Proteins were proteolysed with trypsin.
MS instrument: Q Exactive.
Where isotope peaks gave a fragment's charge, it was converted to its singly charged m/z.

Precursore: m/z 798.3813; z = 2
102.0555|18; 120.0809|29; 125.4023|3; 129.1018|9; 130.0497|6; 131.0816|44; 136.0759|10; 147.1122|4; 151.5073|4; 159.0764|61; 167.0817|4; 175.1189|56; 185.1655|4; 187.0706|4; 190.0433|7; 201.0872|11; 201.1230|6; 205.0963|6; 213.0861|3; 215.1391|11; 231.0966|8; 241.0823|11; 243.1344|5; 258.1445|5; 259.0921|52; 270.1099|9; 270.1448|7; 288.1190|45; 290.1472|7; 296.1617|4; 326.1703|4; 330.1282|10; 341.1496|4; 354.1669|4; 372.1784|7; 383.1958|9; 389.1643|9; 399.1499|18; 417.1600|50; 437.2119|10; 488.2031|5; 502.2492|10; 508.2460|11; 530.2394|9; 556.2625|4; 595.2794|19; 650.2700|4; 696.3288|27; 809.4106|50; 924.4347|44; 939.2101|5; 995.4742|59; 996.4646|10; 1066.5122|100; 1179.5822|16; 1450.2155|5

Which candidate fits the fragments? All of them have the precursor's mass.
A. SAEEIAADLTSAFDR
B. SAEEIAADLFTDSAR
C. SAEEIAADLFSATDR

Option: A; peptide: SAEEIAADLTSAFDR. In terms of matched b and y ions, the counts are 15 for A, 11 for B and 12 for C.

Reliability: almost certain
What each peak is: 102.0555 immonium E, 120.0809 immonium F, 131.0816 a2, 159.0764 b2, 175.1189 y1, 187.0706 int AD, 201.0872 int AE, 215.1391 int LT, 231.0966 int EE-CO, 241.0823 int EE-H2O, 243.1344 int EI, 259.0921 int EE, 270.1099 b3-H2O, 288.1190 b3, 290.1472 y2, 330.1282 int AEE, 389.1643 a4, 399.1499 b4-H2O, 417.1600 b4, 437.2119 y3, 502.2492 a5, 508.2460 y4, 530.2394 b5, 595.2794 y5, 696.3288 y6, 809.4106 y7, 924.4347 y8, 995.4742 y9, 1066.5122 y10, 1179.5822 y11